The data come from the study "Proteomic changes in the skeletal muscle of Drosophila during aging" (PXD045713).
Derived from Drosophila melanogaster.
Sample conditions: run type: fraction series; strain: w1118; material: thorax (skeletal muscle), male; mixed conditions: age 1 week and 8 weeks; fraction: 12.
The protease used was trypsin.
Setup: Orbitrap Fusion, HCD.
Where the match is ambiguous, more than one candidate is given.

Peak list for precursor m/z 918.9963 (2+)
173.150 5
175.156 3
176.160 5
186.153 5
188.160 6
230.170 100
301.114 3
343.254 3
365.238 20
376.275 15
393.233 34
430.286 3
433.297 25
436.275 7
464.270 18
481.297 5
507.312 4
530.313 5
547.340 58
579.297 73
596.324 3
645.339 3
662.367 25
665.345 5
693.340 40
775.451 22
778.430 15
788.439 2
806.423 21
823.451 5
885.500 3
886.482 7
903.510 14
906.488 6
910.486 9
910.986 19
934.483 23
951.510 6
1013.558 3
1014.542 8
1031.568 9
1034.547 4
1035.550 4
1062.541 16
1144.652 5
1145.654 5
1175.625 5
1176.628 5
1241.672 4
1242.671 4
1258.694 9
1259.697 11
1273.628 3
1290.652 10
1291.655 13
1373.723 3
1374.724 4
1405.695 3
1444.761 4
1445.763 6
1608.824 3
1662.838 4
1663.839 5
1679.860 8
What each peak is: 376.28 is y1; 433.30 is y2; 547.34 is y3; 662.37 is y4; 775.45 is y5; 903.51 is y6; 1031.57 is y7; 1144.65 is y8; 1258.69 is y9; 1373.72 is y10; 1444.76 is y11; 393.23 is b1; 464.27 is b2; 579.30 is b3; 693.34 is b4; 806.42 is b5; 934.48 is b6; 1062.54 is b7; 1175.63 is b8; 1290.65 is b9; 530.31 is y3-17; 645.34 is y4-17; 885.50 is y6-18; 886.48 is y6-17; 1013.56 is y7-18; 1014.54 is y7-17; 1241.67 is y9-17; 1273.63 is b9-17; 365.24 is a1; 436.28 is a2; 665.35 is a4; 778.43 is a5; 906.49 is a6; 1034.55 is a7; 910.49 is precursor-17^2; 301.11 is int ADN; 230.17 is intact tag; 910.99 is precursor-17^2 iso1; 1035.55 is a7 iso1; 1145.65 is y8 iso1; 1176.63 is b8 iso1; 1242.67 is y9-17 iso1; 1259.70 is y9 iso1; 1291.66 is b9 iso1; 1374.72 is y10 iso1; 1445.76 is y11 iso1
Likeliest peptide: [+229.1629]-YADNLQQLDNGK[+229.1629] (very high, 99%)
Mods: a TMT 6/10/11-plex tag on the N-terminus and a TMT 6/10/11-plex tag on K12; Calculated mass: 1835.9783 Da; Error: -0.1 ppm; Intensity explained: 90%; Cleavages seen: 11 of 11; Order not fixed by the main ion series: none